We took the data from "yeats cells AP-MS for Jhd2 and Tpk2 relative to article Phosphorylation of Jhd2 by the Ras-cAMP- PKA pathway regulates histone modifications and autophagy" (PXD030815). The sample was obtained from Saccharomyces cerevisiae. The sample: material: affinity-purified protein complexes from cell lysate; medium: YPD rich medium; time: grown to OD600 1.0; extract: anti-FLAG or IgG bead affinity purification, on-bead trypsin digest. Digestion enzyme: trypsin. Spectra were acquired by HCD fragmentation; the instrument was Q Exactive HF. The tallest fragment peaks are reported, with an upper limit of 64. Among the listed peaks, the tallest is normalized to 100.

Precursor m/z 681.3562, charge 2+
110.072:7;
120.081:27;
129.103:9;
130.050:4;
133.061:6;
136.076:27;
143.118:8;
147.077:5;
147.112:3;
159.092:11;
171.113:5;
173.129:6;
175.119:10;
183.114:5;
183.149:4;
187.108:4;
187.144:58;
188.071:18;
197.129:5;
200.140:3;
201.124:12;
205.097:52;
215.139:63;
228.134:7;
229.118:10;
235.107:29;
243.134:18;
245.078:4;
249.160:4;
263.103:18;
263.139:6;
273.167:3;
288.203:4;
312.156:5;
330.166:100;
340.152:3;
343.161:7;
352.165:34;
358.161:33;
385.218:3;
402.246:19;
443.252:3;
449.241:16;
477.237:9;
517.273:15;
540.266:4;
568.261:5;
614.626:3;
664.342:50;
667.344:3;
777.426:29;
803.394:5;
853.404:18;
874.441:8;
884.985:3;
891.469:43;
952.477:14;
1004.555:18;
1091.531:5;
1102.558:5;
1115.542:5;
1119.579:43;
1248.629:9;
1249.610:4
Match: LEDLNLFDNLR, high, 99%
Modifications: none; Molecular formula: C60H96N16O20; Share of listed intensity explained: 61%; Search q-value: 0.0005; Organism: Saccharomyces cerevisiae; Precursor neutral mass: 1360.698 Da; Order not shown by the fragments: none
Assigned peaks:
120.081 F immonium
175.119 y1
200.140 int(LN-CO)
201.124 int(DL-CO)
215.139 a2
228.134 int(LN)
229.118 int(DL)
235.107 int(FD-CO)
243.134 b2
245.078 int(ED)
263.103 int(FD)
288.203 y2
330.166 a3
340.152 b3-H2O
343.161 int(DLN)
358.161 b3
385.218 y3-NH3
402.246 y3
517.273 y4
568.261 b5-NH3
664.342 y5
777.426 y6
874.441 y7-NH3
891.469 y7
1004.555 y8
1102.558 y9-NH3
1119.579 y9
1248.629 y10